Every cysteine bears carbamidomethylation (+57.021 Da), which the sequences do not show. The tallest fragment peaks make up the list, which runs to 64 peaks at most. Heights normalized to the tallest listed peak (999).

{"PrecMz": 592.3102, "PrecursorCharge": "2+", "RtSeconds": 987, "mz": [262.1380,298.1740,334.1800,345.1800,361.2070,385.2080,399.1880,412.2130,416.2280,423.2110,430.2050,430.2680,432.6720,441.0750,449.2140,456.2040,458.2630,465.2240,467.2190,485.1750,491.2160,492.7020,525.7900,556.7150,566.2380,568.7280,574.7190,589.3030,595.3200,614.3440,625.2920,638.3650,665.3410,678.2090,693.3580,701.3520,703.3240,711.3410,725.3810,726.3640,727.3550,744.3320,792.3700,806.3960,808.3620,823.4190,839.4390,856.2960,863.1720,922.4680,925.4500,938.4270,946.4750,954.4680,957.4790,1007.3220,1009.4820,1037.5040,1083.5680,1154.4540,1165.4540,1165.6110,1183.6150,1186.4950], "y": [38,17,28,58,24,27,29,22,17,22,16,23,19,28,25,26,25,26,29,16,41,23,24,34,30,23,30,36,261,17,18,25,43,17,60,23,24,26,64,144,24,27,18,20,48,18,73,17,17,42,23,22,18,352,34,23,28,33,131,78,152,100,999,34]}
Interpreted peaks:
y2: 262.1380
y3: 361.2070
y5: 595.3200
y6: 726.3640
y7: 839.4390
y8: 954.4680
b3: 345.1800
b4: 458.2630
b5: 589.3030
b7: 823.4190
b7(2+): 412.2130
b8: 922.4680
b9: 1037.5040
b7-17: 806.3960
a4: 430.2680
precursor: 1183.6150
int. PHVD: 449.2140
Likeliest peptide: TKDIMPHVDK
Reliability: confident, 99%
PTMs: none
Theoretical neutral mass: 1182.6067 Da
Precursor error: -0.7 ppm
Bond coverage: 7 of 9
Measured neutral mass: 1182.606 Da
Order not fixed by the main ion series: T1-K2, P6-H7

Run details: Sample from Flavobacterium johnsoniae. Cleaved with trypsin. Measured on timsTOF Pro.